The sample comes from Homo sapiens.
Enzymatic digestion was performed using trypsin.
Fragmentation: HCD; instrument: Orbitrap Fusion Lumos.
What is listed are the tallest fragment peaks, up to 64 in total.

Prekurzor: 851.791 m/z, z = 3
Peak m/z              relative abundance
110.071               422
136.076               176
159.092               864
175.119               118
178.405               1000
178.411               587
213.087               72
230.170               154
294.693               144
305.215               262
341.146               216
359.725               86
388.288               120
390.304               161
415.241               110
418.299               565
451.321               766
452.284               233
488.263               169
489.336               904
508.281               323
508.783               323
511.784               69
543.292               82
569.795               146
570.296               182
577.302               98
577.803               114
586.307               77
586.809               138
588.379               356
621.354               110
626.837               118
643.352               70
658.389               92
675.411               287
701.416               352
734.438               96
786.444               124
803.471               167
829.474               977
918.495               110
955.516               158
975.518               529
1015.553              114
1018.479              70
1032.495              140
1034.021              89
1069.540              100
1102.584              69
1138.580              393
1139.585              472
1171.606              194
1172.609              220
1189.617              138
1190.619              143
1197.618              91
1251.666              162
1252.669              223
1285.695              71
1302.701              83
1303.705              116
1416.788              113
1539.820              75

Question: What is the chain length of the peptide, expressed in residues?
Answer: It contains 17 residues.

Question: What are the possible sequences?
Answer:
1) [+304.2071]-IAPDQWSSLLYGDQSHK[+304.2071], probability 99%

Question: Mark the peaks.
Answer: 110.071 [Imm-H], 136.076 [Imm-Y], 159.092 [Imm-W], 213.087 [PD internal], 294.693 [y2++], 305.215 [cleaved tag], 341.146 [PDQ internal], 390.304 [a1], 418.299 [b1], 451.321 [y1], 488.263 [y6++], 489.336 [b2], 569.795 [y7++], 570.296 [y7++ M+1], 588.379 [y2], 658.389 [y3-NH3], 675.411 [y3], 701.416 [b4], 786.444 [y4-NH3], 803.471 [y4], 829.474 [b5], 918.495 [y5], 975.518 [y6], 1015.553 [b6], 1102.584 [b7], 1138.580 [y7], 1139.585 [y7 M+1], 1171.606 [b8-H2O], 1172.609 [b8-H2O M+1], 1189.617 [b8], 1190.619 [b8 M+1], 1251.666 [y8], 1252.669 [y8 M+1], 1302.701 [b9], 1303.705 [b9 M+1]